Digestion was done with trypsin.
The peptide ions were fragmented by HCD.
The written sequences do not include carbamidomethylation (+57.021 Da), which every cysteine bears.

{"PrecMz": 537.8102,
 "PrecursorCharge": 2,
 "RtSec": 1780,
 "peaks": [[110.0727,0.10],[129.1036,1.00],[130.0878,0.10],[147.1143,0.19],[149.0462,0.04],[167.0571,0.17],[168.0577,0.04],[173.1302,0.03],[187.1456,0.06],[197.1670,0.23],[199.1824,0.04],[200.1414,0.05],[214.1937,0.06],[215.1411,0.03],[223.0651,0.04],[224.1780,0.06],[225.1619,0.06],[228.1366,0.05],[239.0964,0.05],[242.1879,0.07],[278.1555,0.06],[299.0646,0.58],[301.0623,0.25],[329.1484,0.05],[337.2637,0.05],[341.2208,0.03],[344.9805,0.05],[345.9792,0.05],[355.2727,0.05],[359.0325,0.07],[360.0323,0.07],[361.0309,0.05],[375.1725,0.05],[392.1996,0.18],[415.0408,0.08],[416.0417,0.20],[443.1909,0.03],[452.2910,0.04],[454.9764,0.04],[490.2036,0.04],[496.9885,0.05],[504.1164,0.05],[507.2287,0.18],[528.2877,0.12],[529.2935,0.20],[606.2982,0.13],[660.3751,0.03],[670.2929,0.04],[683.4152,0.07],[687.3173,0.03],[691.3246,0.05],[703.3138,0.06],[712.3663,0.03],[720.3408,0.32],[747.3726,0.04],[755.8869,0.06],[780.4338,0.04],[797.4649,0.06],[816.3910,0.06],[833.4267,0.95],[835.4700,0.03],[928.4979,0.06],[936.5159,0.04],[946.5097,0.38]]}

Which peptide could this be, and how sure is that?
KILNCWLK (confidence 98%)

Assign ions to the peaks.
ion	m/z
y1-NH3	130.0878
y1	147.1143
a2	214.1937
b2-H2O	224.1780
b2-NH3	225.1619
b2	242.1879
b3-H2O	337.2637
b3	355.2727
b4-NH3	452.2910
prec-NH3^2	529.2935
y4	606.2982
y5-NH3	703.3138
y5	720.3408
y6-NH3	816.3910
y6	833.4267
b7	928.4979
y7	946.5097